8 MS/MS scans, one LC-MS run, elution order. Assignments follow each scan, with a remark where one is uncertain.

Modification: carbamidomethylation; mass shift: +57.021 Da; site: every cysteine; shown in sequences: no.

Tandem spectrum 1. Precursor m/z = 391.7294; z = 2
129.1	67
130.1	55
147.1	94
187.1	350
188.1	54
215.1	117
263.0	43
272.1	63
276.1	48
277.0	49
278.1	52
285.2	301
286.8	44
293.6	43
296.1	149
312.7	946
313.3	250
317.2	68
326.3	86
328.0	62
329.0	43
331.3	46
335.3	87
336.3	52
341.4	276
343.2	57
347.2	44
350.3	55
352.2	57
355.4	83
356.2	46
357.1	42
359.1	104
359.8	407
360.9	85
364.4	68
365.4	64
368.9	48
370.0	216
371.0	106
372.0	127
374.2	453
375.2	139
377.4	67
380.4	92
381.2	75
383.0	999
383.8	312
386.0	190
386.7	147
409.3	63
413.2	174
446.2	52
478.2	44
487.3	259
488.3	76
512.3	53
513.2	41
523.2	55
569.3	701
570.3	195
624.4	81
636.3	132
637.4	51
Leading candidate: TGHIGGIK (prob. 99%)
PTMs: none | Mass error: -0.5 ppm | Bond coverage: 7 of 7 | Source protein: Large ribosomal subunit protein uL13 (rplM, P0AA12) | Organism: Escherichia coli | Residues whose order the peaks leave open: none
Fragment assignments: y1-H2O+ = 129.1, y1+ = 147.1, b3-H2O+ = 278.1, b3+ = 296.1, y6++ = 312.7, y3+ = 317.2, y7++ = 341.4, y4+ = 374.2, y4+ 13C = 375.2, precursor-H2O++ = 383.0, b4+ = 409.3, y5+ = 487.3, y5+ 13C = 488.3, b6+ = 523.2, y6+ = 624.4, b7+ = 636.3, b7+ 13C = 637.4

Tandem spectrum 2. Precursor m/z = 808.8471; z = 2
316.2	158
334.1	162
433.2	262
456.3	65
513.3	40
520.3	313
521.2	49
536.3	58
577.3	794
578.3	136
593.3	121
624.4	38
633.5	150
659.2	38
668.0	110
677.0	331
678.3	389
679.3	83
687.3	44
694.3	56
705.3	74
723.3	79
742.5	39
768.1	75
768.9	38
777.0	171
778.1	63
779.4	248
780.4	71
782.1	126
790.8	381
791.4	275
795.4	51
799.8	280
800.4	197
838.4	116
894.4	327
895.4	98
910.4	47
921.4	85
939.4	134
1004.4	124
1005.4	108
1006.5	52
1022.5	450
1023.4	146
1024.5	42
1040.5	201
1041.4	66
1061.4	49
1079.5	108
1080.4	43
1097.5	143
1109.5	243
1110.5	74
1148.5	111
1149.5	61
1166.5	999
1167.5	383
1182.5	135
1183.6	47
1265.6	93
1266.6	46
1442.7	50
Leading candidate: M[Dioxidation]TSVGSQDTTGPM[Oxidation]TR (prob. 80%)
Fragment assignments: b3-H2O+ = 334.1, b4-H2O+ = 433.2, y4+ = 520.3, y4+ 13C = 521.2, y5+ = 577.3, y5+ 13C = 578.3, y12-H2O++ = 624.4, y12++ = 633.5, y13-H2O++ = 668.0, y13++ = 677.0, y6+ = 678.3, y6+ 13C = 679.3, b7-H2O+ = 705.3, b7+ = 723.3, y7+ = 779.4, y7+ 13C = 780.4, precursor-H2O++ = 799.8, b8+ = 838.4, y8+ = 894.4, y8+ 13C = 895.4, b9-H2O+ = 921.4, b9+ = 939.4, y9-H2O+ = 1004.4, y9+ = 1022.5, b10+ = 1040.5, b10+ 13C = 1041.4, b11-H2O+ = 1079.5, b11+ = 1097.5, y10+ = 1109.5, y10+ 13C = 1110.5, y11-H2O+ = 1148.5, y11+ = 1166.5, y11+ 13C = 1167.5, y12+ = 1265.6, y12+ 13C = 1266.6, b14+ = 1442.7

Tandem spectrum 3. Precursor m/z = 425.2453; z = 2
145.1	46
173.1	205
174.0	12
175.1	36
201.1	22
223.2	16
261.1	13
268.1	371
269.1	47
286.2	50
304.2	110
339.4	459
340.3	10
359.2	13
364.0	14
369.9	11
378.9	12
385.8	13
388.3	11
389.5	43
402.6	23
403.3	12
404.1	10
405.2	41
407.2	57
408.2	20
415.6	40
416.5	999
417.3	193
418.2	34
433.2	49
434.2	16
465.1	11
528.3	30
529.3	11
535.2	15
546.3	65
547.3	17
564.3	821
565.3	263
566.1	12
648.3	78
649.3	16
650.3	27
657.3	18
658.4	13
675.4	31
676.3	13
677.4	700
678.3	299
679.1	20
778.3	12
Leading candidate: ATIFLER (prob. 99%)
PTMs: none | Mass error: +0.5 ppm | Bond coverage: 5 of 6 | Source protein: Succinate--CoA ligase [ADP-forming] subunit beta (sucC, P0A838) | Organism: Escherichia coli | Residues whose order the peaks leave open: A1-T2
Fragment assignments: a2+ = 145.1, b2+ = 173.1, y1+ = 175.1, b3-H2O+ = 268.1, y2+ = 304.2, y5++ = 339.4, a4+ = 405.2, precursor-H2O++ = 416.5, y3+ = 417.3, y3+ 13C = 418.2, b4+ = 433.2, b4+ 13C = 434.2, b5-H2O+ = 528.3, b5-H2O+ 13C = 529.3, y4+ = 564.3, y4+ 13C = 565.3, b6+ = 675.4, b6+ 13C = 676.3, y5+ = 677.4, y5+ 13C = 678.3

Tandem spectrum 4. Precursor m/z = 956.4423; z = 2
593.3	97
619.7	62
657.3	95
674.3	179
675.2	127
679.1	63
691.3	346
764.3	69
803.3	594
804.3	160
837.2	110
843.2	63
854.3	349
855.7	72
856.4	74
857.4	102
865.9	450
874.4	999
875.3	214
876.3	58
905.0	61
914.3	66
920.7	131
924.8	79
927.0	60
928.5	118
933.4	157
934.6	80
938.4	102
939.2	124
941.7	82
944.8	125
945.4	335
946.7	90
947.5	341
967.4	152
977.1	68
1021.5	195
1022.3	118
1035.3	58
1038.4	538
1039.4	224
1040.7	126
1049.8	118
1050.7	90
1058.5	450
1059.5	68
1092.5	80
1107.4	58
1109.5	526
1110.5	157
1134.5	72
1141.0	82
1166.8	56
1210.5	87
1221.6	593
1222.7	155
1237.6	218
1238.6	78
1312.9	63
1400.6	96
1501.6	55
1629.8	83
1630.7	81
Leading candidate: YDANNIYLAAQYTQTY (prob. 99%)
PTMs: none | Mass error: +0.7 ppm | Bond coverage: 9 of 15 | Source protein: Outer membrane porin C (ompC, Q8XE41) | Organism: Escherichia coli | Residues whose order the peaks leave open: Y1-I6, T15-Y16
Fragment assignments: y5-H2O+ = 657.3, b6-NH3+ = 674.3, b6+ = 691.3, y6+ = 803.3, y6+ 13C = 804.3, b7-NH3+ = 837.2, b7+ = 854.3, y7-H2O+ = 856.4, y7-NH3+ = 857.4, y7+ = 874.4, y7+ 13C = 875.3, y8+ = 945.4, precursor-H2O++ = 947.5, b8+ = 967.4, b9-NH3+ = 1021.5, b9-NH3+ 13C = 1022.3, b9+ = 1038.4, b9+ 13C = 1039.4, y9+ = 1058.5, y9+ 13C = 1059.5, b10-NH3+ = 1092.5, b10+ = 1109.5, b10+ 13C = 1110.5, y10+ = 1221.6, y10+ 13C = 1222.7, b11+ = 1237.6, b11+ 13C = 1238.6, b12+ = 1400.6, b13+ = 1501.6, b14+ = 1629.8, b14+ 13C = 1630.7

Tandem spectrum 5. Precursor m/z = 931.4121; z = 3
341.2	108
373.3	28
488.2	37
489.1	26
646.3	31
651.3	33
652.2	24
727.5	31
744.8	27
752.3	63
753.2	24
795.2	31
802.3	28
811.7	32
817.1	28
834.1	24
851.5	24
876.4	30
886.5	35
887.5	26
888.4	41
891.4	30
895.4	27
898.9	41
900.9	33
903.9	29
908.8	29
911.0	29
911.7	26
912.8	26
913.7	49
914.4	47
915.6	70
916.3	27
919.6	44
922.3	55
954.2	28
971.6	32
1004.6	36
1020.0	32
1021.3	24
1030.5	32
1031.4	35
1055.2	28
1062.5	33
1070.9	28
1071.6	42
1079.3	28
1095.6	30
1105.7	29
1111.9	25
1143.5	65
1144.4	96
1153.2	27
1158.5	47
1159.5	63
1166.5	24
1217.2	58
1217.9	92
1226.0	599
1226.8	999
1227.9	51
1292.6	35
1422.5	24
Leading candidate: NLIPPTM[Oxidation]WGYNDDVQDYTYDPEK at M+2 (prob. 60%); else NLIPPTM[Oxidation]WGYNDDVQ[Deamidated]DYTYDPEK at M+1 (prob. 15%); else NLIPPTM[Oxidation]WGYN[Deamidated]DDVQDYTYDPEK at M+1 (prob. 10%)
Either deamidation, or the instrument picked a heavier isotope.
Source protein: Dipeptide-binding protein (dppA, P23847) | Organism: Escherichia coli
Fragment assignments (first sequence): b3+ = 341.2, y3+ = 373.3, y4+ = 488.2, y5+ = 651.3, y6+ = 752.3, y6+ 13C = 753.2, b17++ = 1020.0, y8+ = 1030.5, y9+ = 1158.5, y20++ = 1226.0

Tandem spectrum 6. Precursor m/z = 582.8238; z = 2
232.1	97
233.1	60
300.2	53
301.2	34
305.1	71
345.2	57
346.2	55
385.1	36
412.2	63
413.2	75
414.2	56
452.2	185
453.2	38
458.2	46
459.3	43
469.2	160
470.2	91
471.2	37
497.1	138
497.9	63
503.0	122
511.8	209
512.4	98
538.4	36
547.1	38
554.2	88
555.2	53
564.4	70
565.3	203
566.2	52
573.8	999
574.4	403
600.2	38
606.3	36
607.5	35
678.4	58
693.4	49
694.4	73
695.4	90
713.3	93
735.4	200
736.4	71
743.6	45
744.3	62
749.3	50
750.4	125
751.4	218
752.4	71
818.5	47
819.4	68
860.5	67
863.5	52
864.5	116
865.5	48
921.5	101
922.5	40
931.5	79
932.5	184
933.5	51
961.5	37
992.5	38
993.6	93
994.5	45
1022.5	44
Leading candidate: AATWGLLFTGK (prob. 99%)
PTMs: none | Mass error: -0.7 ppm | Bond coverage: 8 of 10 | Source protein: Bifunctional protein PutA (putA, P09546) | Organism: Escherichia coli | Residues whose order the peaks leave open: G10-K11
Fragment assignments: y3+ = 305.1, b4-H2O+ = 412.2, y4+ = 452.2, y4+ 13C = 453.2, b5-H2O+ = 469.2, y9++ = 511.8, y5+ = 565.3, y5+ 13C = 566.2, precursor-H2O++ = 573.8, b6+ = 600.2, y6+ = 678.4, b7-H2O+ = 695.4, b7+ = 713.3, y7+ = 735.4, y7+ 13C = 736.4, b8+ = 860.5, y8+ = 921.5, y8+ 13C = 922.5, b9+ = 961.5, y9+ = 1022.5

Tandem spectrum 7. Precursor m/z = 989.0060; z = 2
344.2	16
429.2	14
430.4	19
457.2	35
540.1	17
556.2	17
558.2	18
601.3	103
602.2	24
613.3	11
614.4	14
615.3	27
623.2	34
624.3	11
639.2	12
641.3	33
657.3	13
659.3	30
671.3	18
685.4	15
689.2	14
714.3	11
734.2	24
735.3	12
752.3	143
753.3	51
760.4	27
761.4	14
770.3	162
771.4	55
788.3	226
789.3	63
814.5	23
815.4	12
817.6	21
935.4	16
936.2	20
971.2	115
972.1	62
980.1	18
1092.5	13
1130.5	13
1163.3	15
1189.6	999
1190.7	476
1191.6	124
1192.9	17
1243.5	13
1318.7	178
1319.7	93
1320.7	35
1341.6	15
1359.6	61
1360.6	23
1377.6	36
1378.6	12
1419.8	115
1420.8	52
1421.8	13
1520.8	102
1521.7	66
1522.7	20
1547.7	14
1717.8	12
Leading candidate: VDEITTEPDYEAALAVLK (prob. 99%)
PTMs: none | Mass error: -0.8 ppm | Bond coverage: 8 of 17 | Source protein: Thiol peroxidase (tpx, P0A864) | Organism: Escherichia coli | Residues whose order the peaks leave open: V1-E3, P8-Y10, E11-L14, A15-V16, L17-K18
Fragment assignments: b4+ = 457.2, b6-H2O+ = 641.3, b6+ = 659.3, y14-H2O++ or y14-NH3++ = 752.3, a7+ = 760.4, b7-H2O+ = 770.3, b7+ = 788.3, b7+ 13C = 789.3, y8+ = 814.5, y8+ 13C = 815.4, y15++ = 817.6, y11+ = 1189.6, y11+ 13C = 1190.7, y12+ = 1318.7, y12+ 13C = 1319.7, y13+ = 1419.8, y13+ 13C = 1420.8, y14+ = 1520.8, y14+ 13C = 1521.7, b14+ = 1547.7, b16+ = 1717.8

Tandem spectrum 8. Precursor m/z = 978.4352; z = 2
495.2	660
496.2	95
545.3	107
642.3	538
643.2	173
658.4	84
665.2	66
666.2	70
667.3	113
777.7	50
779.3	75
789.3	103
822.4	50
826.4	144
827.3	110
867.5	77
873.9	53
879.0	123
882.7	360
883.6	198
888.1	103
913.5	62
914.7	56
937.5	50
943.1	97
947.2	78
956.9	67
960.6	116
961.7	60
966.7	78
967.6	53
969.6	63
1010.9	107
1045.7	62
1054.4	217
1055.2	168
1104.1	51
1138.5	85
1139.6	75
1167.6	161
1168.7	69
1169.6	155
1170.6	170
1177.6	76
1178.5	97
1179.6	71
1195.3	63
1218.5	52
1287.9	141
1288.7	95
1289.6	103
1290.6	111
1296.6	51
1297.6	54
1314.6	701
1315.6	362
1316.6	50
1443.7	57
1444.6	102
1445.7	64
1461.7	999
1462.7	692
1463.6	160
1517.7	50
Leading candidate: NPQVDIAEDNAFFPSEY (prob. 90%)
PTMs: none | Mass error: -1.3 ppm | Bond coverage: 7 of 16 | Source protein: Protein/nucleic acid deglycase HchA (hchA, Q8XB78) | Organism: Escherichia coli | Residues whose order the peaks leave open: N1-V4, D5-I6, D9-A11, P14-Y17
Fragment assignments: y4+ = 495.2, y4+ 13C = 496.2, y5+ = 642.3, y5+ 13C = 643.2, b6+ = 667.3, y6+ = 789.3, b8+ = 867.5, precursor-H2O++ = 969.6, b11+ = 1167.6, b11+ 13C = 1168.7, y10+ = 1218.5, y11+ = 1289.6, b12-H2O+ = 1296.6, b12-NH3+ = 1297.6, b12+ = 1314.6, b12+ 13C = 1315.6, b13-H2O+ = 1443.7, b13-NH3+ = 1444.6, b13-NH3+ 13C = 1445.7, b13+ = 1461.7, b13+ 13C = 1462.7, y13+ = 1517.7

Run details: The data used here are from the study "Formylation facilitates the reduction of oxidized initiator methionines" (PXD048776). The sample analysed here came from Escherichia coli. Conditions of this sample: method: C18 nanoLC, Orbitrap Fusion Lumos, positive mode, DDA CID. The proteins had been digested by trypsin. Spectra were acquired by CID fragmentation. Fragment m/z values are accurate only to about 0.5.